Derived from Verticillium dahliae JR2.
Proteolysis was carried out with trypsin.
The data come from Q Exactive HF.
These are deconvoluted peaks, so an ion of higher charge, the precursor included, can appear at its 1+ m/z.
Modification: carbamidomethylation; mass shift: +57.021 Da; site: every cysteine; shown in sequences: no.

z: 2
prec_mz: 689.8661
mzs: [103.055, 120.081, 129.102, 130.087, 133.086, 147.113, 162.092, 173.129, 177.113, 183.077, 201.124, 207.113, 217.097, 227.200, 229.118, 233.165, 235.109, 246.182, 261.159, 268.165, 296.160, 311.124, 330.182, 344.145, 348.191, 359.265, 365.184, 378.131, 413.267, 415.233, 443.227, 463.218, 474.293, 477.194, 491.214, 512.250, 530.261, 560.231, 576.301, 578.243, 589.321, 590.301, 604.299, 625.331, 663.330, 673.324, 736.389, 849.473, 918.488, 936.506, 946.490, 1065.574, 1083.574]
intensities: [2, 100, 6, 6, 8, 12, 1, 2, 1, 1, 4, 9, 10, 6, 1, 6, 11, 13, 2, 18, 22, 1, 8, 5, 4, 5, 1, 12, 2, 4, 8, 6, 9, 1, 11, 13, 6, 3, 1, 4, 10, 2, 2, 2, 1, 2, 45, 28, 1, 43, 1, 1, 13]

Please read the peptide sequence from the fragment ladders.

Precursor m/z = 689.8661, charge = 2+, neutral mass = 1377.718 Da.

y series, read from the C-terminus, beginning at water plus a proton (19.018):
y1 147.113: +128.095 = K
y2 246.182: +99.069 = V
y3 359.265: +113.083 = L/I
y4 474.293: +115.028 = D
y5 589.321: +115.028 = D
y6 736.389: +147.068 = F
y7 849.473: +113.084 = L/I
y8 936.506: +87.033 = S
y9 1083.574: +147.068 = F
Final y -> MH+: 295.15 = an unassigned stretch

Reading the b ions from the N-terminus, with a proton (1.007) as the start:
b? 183.077: +182.070 = an unassigned stretch
b? 296.160: +113.083 = L/I
b? 443.227: +147.067 = F
b? 530.261: +87.034 = S

So far the sequence reads [182.070 Da]LFSLFDDLVK, with masses in place of the unread parts. L is written for L/I.

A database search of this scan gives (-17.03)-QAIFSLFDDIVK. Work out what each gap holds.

182.070: (-17.03)-QA, 182.069 by calculation
Whole peptide: calculated 1377.718 Da, measured 1377.718.

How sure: secure, 99%
Assigned peaks: 147.113 is y1, 246.182 is y2, 359.265 is y3, 474.293 is y4, 589.321 is y5, 736.389 is y6, 849.473 is y7, 936.506 is y8, 1083.574 is y9, 183.077 is b2, 296.160 is b3, 443.227 is b4, 530.261 is b5, 129.102 is y1-H2O, 130.087 is y1-NH3, 918.488 is y8-H2O, 512.250 is b5-H2O, 625.331 is b6-H2O, 268.165 is a3, 415.233 is a4, 173.129 is int. SL-CO, 201.124 is int. SL, 207.113 is int. FS-CO, 217.097 is int. FS-H2O, 229.118 is int. DI, 233.165 is int. IF-CO, 235.109 is int. FS, 261.159 is int. IF, 330.182 is int. IFS-H2O, 344.145 is int. DDI, 348.191 is int. IFS, 378.131 is int. FDD, 463.218 is int. SLFD, 491.214 is int. LFDD, 120.081 is immonium F